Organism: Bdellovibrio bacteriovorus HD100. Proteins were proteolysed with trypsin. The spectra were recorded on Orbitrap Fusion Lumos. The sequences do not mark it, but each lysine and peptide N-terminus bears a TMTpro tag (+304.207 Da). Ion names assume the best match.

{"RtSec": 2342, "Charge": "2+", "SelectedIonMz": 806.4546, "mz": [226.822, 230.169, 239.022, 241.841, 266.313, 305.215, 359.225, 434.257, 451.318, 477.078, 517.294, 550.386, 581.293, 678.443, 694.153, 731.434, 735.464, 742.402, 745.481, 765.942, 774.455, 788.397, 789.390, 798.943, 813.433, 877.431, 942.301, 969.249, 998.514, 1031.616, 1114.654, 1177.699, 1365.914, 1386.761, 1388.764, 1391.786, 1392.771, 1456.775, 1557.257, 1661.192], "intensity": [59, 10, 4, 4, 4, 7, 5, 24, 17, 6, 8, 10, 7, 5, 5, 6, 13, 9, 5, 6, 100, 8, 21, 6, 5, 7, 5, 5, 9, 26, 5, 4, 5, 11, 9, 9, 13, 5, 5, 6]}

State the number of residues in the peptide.
9 residues long.

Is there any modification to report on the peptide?
Yes, the peptide is modified: oxidation on M2.

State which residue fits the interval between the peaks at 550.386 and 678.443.
Here the gap is 128.057, a match for glutamine (Q) with its residue mass of 128.059.

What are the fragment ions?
{"451.318": "y1 +K", "550.386": "y2 +V", "678.443": "y3 +Q", "735.464": "y4 +G", "1031.616": "y7 +PQA", "434.257": "b1 +E", "581.293": "b2 +M[Oxidation]", "877.431": "b5 +PQA", "1114.654": "y8-CH4SO", "517.294": "b2-CH4SO", "742.402": "b4-CH4SO", "788.397": "b4-H2O", "998.514": "b7-CH4SO", "774.455": "precursor-CH4SO 2+", "305.215": "intact tag"}

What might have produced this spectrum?
EM[Oxidation]PQAGQVK
Certainty: confident